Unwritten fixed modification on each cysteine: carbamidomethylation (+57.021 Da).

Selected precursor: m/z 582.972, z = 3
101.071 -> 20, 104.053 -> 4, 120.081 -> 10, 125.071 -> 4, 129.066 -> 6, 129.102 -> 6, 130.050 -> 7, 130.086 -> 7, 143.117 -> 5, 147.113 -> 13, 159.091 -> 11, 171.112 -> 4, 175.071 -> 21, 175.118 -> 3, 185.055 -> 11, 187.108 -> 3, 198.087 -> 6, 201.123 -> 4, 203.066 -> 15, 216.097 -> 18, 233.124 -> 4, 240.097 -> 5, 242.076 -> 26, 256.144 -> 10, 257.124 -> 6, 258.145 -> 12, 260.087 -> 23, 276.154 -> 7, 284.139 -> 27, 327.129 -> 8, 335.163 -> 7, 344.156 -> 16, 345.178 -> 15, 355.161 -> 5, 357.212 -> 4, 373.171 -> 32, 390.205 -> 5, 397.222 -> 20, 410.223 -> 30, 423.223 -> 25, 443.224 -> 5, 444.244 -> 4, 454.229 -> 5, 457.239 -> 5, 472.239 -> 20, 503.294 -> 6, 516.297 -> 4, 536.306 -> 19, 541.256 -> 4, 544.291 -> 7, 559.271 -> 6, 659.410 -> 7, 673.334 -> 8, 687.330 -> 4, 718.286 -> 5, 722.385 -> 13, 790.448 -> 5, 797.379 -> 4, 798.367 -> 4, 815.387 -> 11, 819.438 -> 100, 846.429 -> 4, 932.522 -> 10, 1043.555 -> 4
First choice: DSGLVSQQLPWLFEK (confidence 99%)
PTMs: none; Molecular formula: C81H123N19O24; Intensity explained: 88%; Backbone bonds with an ion: 13 of 14; Taxon: Homo sapiens; Residues whose order the peaks leave open: D1-S2
Assigned peaks: y1 = 147.113, y2 = 276.154, y3 = 423.223, y4 = 536.306, y5 = 722.385, y6 = 819.438, y6++ = 410.223, y7 = 932.522, b2 = 203.066, b3 = 260.087, b4 = 373.171, b5 = 472.239, b6 = 559.271, b7 = 687.330, b8 = 815.387, y1-H2O = 129.102, y1-NH3 = 130.086, y2-H2O = 258.145, y8-NH3 = 1043.555, b2-H2O = 185.055, b3-H2O = 242.076, b4-H2O = 355.161, b5-H2O = 454.229, b6-H2O = 541.256, b8-H2O = 797.379, b8-NH3 = 798.367, a2 = 175.071, a4 = 345.178, a5 = 444.244, int. GL-CO = 143.117, int. GL = 171.112, int. VS = 187.108, int. SQ-H2O = 198.087, int. SQ = 216.097, int. PW-CO = 256.144, int. QQ = 257.124, int. PW = 284.139, int. SQQ = 344.156, int. SGLV = 357.212, int. LPW = 397.222, int. VSQQ = 443.224, int. SQQL = 457.239, int. PWLF = 544.291, int. PWLFE = 673.334, immonium Q = 101.071, immonium F = 120.081, immonium W = 159.091

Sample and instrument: The sample derives from Homo sapiens. Sample details: material: colorectal tissue, microdissected cells (FFPE); clinical group: adenoma. The enzyme used for digestion was trypsin. The technique used to fragment the peptides was HCD.